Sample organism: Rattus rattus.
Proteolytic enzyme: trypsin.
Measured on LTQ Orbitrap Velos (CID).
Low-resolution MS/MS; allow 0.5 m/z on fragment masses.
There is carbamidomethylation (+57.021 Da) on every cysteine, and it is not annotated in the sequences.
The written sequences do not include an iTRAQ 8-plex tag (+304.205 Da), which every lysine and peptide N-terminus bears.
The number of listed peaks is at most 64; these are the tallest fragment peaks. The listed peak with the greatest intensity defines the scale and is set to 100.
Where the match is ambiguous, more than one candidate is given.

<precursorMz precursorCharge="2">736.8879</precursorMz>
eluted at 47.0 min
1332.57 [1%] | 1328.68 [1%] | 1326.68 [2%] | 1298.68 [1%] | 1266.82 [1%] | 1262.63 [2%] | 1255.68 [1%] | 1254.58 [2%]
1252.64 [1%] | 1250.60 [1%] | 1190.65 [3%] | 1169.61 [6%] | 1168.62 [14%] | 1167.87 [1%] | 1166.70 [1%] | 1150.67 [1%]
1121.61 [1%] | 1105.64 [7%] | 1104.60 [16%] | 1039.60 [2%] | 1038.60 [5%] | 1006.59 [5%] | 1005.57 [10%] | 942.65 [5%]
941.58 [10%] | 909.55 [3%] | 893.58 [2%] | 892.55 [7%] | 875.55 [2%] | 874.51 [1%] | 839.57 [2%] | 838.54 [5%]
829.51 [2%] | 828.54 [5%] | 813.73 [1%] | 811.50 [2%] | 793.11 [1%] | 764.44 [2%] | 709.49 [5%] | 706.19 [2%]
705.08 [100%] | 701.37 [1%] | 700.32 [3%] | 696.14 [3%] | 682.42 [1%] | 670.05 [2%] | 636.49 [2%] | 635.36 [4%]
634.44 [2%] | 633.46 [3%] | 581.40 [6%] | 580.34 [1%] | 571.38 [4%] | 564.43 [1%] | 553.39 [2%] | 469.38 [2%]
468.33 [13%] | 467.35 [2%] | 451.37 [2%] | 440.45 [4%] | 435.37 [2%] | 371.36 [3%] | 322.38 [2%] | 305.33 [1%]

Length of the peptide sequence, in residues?
Residue count: 9.

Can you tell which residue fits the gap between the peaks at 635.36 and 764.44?
The distance between the peaks is 129.08, which fits the residue mass of glutamate (E), 129.04.

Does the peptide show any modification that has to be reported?
Yes, record oxidation on M7.

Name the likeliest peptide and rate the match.
YIQEAEM(ox)LR
Probability correct: 0.99

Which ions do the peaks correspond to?
1168.62 (b7-NH3) | 468.33 (b1) | 1005.57 (y8) | 1169.61 (b7-NH3 isotope) | 581.40 (b2) | 838.54 (b4) | 1038.60 (b6) | 1006.59 (y8 isotope) | 709.49 (b3) | 440.45 (a1) | 635.36 (y5) | 909.55 (b5) | 764.44 (y6) | 839.57 (b4 isotope) | 469.38 (b1 isotope) | 1039.60 (b6 isotope) | 636.49 (y5 isotope)

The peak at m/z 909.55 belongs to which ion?
m/z 909.55 is b5: the first 5 residues (YIQEA), charge 1+.